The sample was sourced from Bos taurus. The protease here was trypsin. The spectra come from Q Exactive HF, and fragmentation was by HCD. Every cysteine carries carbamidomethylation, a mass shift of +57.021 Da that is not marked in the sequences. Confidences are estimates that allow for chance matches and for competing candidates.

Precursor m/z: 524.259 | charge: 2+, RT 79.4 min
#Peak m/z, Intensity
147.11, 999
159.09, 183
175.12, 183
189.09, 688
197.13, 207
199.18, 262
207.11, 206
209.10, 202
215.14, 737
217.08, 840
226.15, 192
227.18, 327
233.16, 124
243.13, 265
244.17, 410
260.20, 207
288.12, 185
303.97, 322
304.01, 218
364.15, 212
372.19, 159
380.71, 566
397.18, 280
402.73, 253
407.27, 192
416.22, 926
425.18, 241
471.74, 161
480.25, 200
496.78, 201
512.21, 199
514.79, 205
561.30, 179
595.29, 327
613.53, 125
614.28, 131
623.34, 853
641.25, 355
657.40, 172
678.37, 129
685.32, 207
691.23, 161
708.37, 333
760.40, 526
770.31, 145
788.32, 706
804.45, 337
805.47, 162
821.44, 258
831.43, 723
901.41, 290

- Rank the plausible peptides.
  SEAHSEFLK (confidence 99%)

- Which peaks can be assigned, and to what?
  147.11 [y(1)]; 260.20 [y(2)]; 407.27 [y(3)]; 623.34 [y(5)]; 760.40 [y(6)]; 380.71 [y(6)++]; 831.43 [y(7)]; 416.22 [y(7)++]; 217.08 [b(2)]; 288.12 [b(3)]; 425.18 [b(4)]; 512.21 [b(5)]; 641.25 [b(6)]; 788.32 [b(7)]; 901.41 [b(8)]; 372.19 [y(6)-NH3++]; 471.74 [y(8)-H2O++]; 770.31 [b(7)-H2O]; 189.09 [a(2)]; 397.18 [a(4)]; 209.10 [AH internal]; 364.15 [SEF internal]

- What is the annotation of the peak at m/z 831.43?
  Identity of m/z 831.43: y(7) - the last 7 residues (AHSEFLK), charge 1+.

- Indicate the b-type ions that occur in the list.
  b2, b3, b4, b5, b6, b7 and b8.